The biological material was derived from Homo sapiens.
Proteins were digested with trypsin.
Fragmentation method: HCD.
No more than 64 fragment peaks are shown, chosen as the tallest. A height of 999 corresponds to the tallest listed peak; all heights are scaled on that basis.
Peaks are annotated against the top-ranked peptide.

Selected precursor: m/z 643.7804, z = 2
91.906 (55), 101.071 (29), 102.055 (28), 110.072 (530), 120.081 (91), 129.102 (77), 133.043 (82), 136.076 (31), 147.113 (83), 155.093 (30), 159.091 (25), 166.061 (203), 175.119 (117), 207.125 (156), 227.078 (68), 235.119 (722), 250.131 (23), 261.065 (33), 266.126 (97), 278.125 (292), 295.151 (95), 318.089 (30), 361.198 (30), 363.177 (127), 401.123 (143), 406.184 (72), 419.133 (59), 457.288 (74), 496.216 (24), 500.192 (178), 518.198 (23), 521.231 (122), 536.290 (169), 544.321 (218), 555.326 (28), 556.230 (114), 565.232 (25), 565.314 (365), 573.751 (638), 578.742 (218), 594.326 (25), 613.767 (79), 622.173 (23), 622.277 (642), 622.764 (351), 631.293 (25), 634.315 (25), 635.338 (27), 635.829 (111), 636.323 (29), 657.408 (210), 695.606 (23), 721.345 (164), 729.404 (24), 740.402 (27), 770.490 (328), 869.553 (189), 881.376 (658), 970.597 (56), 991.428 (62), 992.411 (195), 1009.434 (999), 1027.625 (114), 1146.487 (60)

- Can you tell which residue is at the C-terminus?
  That is arginine (R).

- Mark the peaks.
  175.119 = y1, 361.198 = y2, 521.231 = y3, 634.315 = y4, 721.345 = y5, 881.376 = y6, 1009.434 = y7, 1146.487 = y8, 573.751 = y8 2+, 278.125 = b2, 406.184 = b3, 991.428 = y7-H2O, 992.411 = y7-NH3, 496.216 = y7-H2O 2+, 565.232 = y8-NH3 2+, 250.131 = a2, 266.126 = internal-HQ, 101.071 = immonium Q, 110.072 = immonium H, 133.043 = immonium C(cam), 159.091 = immonium W

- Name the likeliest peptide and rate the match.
  (+43.01)-PHQC(+57.02)SIC(+57.02)WR (confidence 99%)